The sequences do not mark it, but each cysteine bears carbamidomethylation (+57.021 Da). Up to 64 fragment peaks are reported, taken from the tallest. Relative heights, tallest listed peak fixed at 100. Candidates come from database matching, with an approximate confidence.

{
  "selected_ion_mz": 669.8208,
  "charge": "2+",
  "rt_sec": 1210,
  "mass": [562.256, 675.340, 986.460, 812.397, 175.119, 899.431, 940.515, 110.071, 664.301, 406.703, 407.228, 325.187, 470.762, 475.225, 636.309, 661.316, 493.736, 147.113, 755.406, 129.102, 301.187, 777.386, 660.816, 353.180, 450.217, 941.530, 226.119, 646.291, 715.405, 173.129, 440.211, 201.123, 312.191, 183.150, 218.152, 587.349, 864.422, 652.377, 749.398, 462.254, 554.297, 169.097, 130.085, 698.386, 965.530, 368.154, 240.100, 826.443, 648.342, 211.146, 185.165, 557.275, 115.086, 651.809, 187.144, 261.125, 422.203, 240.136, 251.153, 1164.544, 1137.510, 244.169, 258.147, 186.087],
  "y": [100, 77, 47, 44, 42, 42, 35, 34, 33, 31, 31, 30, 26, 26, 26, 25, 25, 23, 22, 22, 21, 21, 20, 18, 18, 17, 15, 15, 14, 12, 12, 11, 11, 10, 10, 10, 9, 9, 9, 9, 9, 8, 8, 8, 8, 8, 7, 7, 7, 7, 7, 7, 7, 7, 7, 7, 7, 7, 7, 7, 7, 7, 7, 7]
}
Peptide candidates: {"[-17.0265]-QAGLSSHLSGNER": "99%"}
Error: -4.0 ppm | Explained intensity: 62% | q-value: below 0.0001 | Source protein: Transforming growth factor-beta-induced protein ig-h3 (TGFBI, P55906) | Residues: 397-409 | Order taken from the database: Q1-G3, G10-E12
Identified fragments: 562.256 (y5), 675.340 (y6), 986.460 (y9), 812.397 (y7), 175.119 (y1), 899.431 (y8), 110.071 (H immonium), 664.301 (b7), 406.703 (y7^2), 325.187 (a4), 475.225 (y4), 636.309 (a7), 661.316 (p-NH3^2), 493.736 (y9^2), 777.386 (b8), 660.816 (p-H2O^2), 353.180 (b4), 450.217 (y8^2), 646.291 (b7-H2O), 173.129 (internal LS-CO), 440.211 (b5), 201.123 (internal LS), 864.422 (b9), 240.100 (b3), 422.203 (b5-H2O)
Apparently also in the isolation window: LKEQGQAPITPQQGQALAK [z=3] - 147.113 (y1), 587.349 (y6), 715.405 (y7), 755.406 (b7), 940.515 (y9)

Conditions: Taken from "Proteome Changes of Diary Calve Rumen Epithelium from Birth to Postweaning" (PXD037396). The sample was obtained from Bos taurus. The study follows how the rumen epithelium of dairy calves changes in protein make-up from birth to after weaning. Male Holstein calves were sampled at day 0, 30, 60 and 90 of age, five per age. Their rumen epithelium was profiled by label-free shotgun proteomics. Rumen epithelium ground in liquid nitrogen, lysed in urea buffer, reduced, alkylated, acetone precipitated, trypsin digested and C18 desalted. Label-free nanoLC-MS/MS on a C18 column with a Q Exactive HF, data-dependent top-40 HCD. Experimental condition: strain: Holstein; material: rumen epithelium. Proteins were subjected to digestion with trypsin. Instrument: Q Exactive HF, HCD.